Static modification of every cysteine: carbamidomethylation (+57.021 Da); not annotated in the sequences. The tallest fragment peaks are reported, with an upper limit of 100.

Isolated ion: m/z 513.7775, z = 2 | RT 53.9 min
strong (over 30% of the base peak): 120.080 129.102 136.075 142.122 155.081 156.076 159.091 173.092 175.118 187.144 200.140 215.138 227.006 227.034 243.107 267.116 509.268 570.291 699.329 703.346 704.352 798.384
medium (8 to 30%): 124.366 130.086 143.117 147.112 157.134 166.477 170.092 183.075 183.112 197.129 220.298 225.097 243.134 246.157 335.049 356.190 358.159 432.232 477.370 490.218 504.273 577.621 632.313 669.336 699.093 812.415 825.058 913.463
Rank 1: ITLEDVISH - 99%
Molecular formula: C45H75N11O16
Matched intensity: 31%
Backbone bonds with an ion: 7 of 8
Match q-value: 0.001
From protein: Ras GTPase-activating-like protein IQGAP2 (IQGAP2, Q13576)
Residues: 840-848
Precursor neutral mass: 1025.540 Da
Interpreted peaks:
187.144,a2
243.107,y2
156.076,y1
215.138,b2
699.329,y6
570.291,y5
913.463,y8
358.159,internal LED
812.415,y7
356.190,y3
225.097,y2-18
197.129,b2-18

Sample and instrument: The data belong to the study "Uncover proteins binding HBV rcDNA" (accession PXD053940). Organism(s): Homo sapiens. Sample details: strain: HepG2-NTCP-K7; material: cell extract; time: 5 min; extract: streptavidin bead pull-down, urea elution. Protease used: trypsin. The peptide ions were fragmented by HCD; the mass spectrometer was Orbitrap Exploris 480.